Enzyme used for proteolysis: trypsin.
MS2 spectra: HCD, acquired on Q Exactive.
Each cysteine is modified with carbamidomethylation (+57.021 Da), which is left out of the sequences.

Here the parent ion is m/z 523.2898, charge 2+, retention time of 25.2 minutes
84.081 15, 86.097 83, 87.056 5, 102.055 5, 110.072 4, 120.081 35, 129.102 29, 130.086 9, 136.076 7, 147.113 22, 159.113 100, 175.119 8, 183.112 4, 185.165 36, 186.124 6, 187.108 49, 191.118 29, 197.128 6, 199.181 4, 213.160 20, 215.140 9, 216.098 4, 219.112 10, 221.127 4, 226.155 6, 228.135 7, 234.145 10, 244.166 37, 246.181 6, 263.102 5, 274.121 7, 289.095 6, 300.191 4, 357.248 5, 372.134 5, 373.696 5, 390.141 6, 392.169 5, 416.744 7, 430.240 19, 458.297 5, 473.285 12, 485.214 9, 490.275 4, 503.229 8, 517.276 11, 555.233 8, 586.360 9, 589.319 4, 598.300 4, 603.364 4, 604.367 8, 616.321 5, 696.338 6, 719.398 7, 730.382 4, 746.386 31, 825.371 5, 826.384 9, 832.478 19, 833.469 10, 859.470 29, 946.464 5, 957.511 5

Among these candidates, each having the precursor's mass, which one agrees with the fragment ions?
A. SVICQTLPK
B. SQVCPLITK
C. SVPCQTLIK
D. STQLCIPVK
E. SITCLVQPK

The answer is A. How many b and y ions match? 11 for A, 2 for B, 4 for C, 2 for D and 2 for E.

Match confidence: very high
Labelled peaks:
147.11 y(1)+
244.17 y(2)+
357.25 y(3)+
458.30 y(4)+
586.36 y(5)+
746.39 y(6)+
373.70 y(6)++
859.47 y(7)+
430.24 y(7)++
187.11 b(2)+
300.19 b(3)+
129.10 y(1)-H2O+
130.09 y(1)-NH3+
226.16 y(2)-H2O+
159.11 a(2)+
185.17 int. VI-CO
197.13 int. TL-H2O
213.16 int. VI
215.14 int. TL
274.12 int. IC
289.10 int. CQ
372.13 int. CQT-H2O
390.14 int. CQT
503.23 int. ICQT
84.08 Imm-K-NH3
86.10 Imm-L/I